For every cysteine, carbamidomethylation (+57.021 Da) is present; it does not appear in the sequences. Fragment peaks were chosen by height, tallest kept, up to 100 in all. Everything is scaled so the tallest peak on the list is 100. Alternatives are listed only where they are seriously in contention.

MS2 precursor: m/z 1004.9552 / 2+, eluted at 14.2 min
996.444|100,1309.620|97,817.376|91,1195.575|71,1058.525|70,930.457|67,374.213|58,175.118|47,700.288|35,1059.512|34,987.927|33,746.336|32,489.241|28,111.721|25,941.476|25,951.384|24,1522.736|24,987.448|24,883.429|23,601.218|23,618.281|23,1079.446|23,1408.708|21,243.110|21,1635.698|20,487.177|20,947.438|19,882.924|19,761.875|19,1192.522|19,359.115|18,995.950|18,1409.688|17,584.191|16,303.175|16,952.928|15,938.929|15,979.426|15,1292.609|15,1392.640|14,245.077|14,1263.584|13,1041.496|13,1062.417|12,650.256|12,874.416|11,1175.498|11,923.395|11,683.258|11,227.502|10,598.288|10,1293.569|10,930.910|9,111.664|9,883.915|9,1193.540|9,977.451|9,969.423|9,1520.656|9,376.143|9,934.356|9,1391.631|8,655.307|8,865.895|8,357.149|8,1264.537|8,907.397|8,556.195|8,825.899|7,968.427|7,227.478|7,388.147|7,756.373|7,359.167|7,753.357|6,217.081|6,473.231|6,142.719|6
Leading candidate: DENQNVNHQLAQEDAQR
Probability: 0.99
PTMs: none | Molecular formula: C79H125N29O33 | Calculated mass: 2007.8995 Da | Share of listed intensity explained: 78% | Bond coverage: 16 of 16
Peak identities:
y(1): 175.118
y(2): 303.175
y(3): 374.213
y(4): 489.241
y(5): 618.281
y(6): 746.336
y(7): 817.376
y(8): 930.457
y(9): 1058.525
y(10): 1195.575
y(10)^2: 598.288
y(11): 1309.620
y(11)^2: 655.307
y(12): 1408.708
y(13): 1522.736
y(13)^2: 761.875
y(14)^2: 825.899
y(15)^2: 882.924
y(16)^2: 947.438
b(2): 245.077
b(3): 359.115
b(4): 487.177
b(5): 601.218
b(6): 700.288
b(8): 951.384
b(9): 1079.446
b(10): 1192.522
b(11): 1263.584
b(12): 1391.631
b(13): 1520.656
b(14): 1635.698
y(9)-17: 1041.496
y(11)-17: 1292.609
y(13)-17^2: 753.357
y(15)-17^2: 874.416
y(16)-17^2: 938.929
b(5)-17: 584.191
b(6)-17: 683.258
b(8)-17: 934.356
b(9)-17: 1062.417
b(10)-17: 1175.498
a(2): 217.081
a(8): 923.395
p-18^2: 995.950
p-17^2: 996.444
internal NQ: 243.110
internal NQN: 357.149
y(15)^2 isotope: 883.429
b(12) isotope: 1392.640

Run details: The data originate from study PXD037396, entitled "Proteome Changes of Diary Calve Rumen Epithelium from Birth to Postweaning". The sample is from Bos taurus. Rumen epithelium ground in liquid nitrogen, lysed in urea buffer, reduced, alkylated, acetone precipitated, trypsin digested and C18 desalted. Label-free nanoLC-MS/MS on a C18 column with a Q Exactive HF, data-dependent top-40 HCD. Experimental condition: strain: Holstein; material: rumen epithelium. Digestion enzyme: trypsin. Instrument = Q Exactive HF; fragmentation = HCD.